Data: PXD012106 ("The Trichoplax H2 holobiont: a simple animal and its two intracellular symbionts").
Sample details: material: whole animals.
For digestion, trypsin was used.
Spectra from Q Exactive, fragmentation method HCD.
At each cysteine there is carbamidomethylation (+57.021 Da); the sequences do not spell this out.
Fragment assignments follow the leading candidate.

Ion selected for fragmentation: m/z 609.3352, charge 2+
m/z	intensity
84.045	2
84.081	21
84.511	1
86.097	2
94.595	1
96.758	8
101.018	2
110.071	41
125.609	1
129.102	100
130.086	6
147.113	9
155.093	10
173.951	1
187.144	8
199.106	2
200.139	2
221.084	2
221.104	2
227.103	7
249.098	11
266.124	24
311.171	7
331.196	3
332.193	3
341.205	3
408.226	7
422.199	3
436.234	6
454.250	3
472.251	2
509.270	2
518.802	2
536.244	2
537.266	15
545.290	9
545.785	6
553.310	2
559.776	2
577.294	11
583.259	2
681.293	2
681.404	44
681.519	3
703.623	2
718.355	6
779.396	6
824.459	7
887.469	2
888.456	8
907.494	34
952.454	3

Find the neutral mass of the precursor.
The neutral mass is 1216.656 Da, from (m/z − 1.00728) × 2.

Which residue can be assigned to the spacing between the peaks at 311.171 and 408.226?
The gap equals 97.055 and corresponds to proline (P), which has a residue mass of 97.053.

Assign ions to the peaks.
y1+ (147.113); y3+ (331.196); y6+ (681.404); y6++ (341.205); y8+ (907.494); y8++ (454.250); b3+ (311.171); b4+ (408.226); b5+ (537.266); b8+ (887.469); y1-H2O+ (129.102); y1-NH3+ (130.086); a1+ (84.045); a5+ (509.270); immonium K-NH3 (84.081)

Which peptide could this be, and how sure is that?
[-17.0265]-QAKPEPPRPSK, 99%

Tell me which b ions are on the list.
b3, b4, b5 and b8.

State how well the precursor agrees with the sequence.
The theoretical value, m/z 609.3355, yields a relative error of -0.5 ppm.

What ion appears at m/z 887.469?
Peak m/z 887.469 -> b8+: the first 8 residues (QAKPEPPR), charge 1+.

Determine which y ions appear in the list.
y1, y3, y6 and y8.